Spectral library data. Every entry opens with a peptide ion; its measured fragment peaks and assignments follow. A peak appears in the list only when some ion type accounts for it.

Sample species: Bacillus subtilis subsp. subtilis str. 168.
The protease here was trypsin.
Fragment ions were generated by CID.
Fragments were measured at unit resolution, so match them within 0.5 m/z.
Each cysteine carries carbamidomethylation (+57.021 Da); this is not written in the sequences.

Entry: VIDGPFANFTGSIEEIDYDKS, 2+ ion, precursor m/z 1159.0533
627.3 | 878 = y5; 740.5 | 304 = y6; 869.5 | 433 = y7; 961.6 | 264 = b9; 967.2 | 672 = y17^2+;
995.8 | 1000 = y18^2+; 998.6 | 308 = y8; 1053.0 | 456 = y19^2+; 1111.7 | 226 = y9; 1198.7 | 458 = y10;
1255.7 | 792 = y11; 1256.7 | 571 = y11 iso1; 1302.6 | 229 = b13-NH3; 1356.7 | 684 = y12; 1357.8 | 468 = y12 iso1;
1503.9 | 386 = y13; 1504.9 | 436 = y13 iso1; 1577.8 | 250 = b15; 1617.9 | 809 = y14; 1619.0 | 635 = y14 iso1;
1672.9 | 238 = b16-H2O; 1688.9 | 407 = y15; 1689.9 | 286 = y15 iso1; 1691.0 | 424 = b16
Confidence in the match: 99%

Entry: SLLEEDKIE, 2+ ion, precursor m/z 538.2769
173.1 | 188 = a2; 201.1 | 201 = b2; 314.3 | 156 = b3; 429.3 | 79 = y7-H2O^2+; 438.2 | 513 = y7^2+;
443.4 | 180 = b4; 464.9 | 93 = b8^2+; 504.3 | 169 = y4; 529.3 | 975 = p-H2O^2+; 572.3 | 75 = b5;
633.3 | 300 = y5; 634.3 | 85 = y5 iso1; 744.4 | 101 = y6-H2O; 762.4 | 599 = y6; 763.5 | 94 = y6 iso1;
815.4 | 229 = b7; 816.6 | 66 = b7 iso1; 875.5 | 559 = y7; 876.5 | 118 = y7 iso1; 928.6 | 1000 = b8;
929.6 | 228 = b8 iso1
Confidence in the match: 99%

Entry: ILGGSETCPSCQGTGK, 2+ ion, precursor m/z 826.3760
362.2 | 166 = y4; 473.4 | 99 = y5-NH3; 490.4 | 114 = y5; 539.3 | 97 = b6-H2O or y10-H2O^2+; 557.3 | 104 = b6;
640.4 | 171 = b7-H2O; 650.4 | 181 = y6; 658.5 | 106 = b7; 685.0 | 115 = y13^2+; 704.5 | 614 = y14-H2O^2+;
713.5 | 1000 = y14^2+; 720.4 | 241 = y7-NH3; 737.4 | 122 = y7; 761.1 | 110 = y15-H2O^2+; 770.1 | 388 = y15^2+;
790.5 | 99 = a8; 816.4 | 145 = y8-H2O; 834.4 | 979 = y8; 835.4 | 348 = y8 iso1; 977.5 | 98 = y9-NH3;
994.5 | 930 = y9; 995.5 | 314 = y9 iso1; 1095.6 | 732 = y10; 1096.6 | 324 = y10 iso1; 1224.5 | 274 = y11;
1225.6 | 112 = y11 iso1; 1290.6 | 91 = b12; 1311.6 | 95 = y12; 1425.6 | 327 = y14; 1426.7 | 181 = y14 iso1
Confidence in the match: 99%